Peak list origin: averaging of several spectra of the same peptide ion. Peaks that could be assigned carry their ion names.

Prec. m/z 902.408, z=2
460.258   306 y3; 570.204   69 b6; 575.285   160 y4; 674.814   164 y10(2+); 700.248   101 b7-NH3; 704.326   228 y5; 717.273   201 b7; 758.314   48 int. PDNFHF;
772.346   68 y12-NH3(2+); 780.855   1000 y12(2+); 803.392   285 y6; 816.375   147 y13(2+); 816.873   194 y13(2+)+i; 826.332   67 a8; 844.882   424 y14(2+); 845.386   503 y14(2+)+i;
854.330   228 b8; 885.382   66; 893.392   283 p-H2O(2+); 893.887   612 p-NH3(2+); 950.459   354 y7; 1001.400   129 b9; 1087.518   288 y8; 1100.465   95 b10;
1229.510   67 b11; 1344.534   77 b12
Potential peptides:
1. DGAPDNFHFVEDWVR - 0.99
PTMs: none
Backbone bonds with an ion: 11 of 14
Order not shown by the fragments: P4-D5, W13-R15

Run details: The sample under study is from Zea mays. Precursors were fragmented using CID.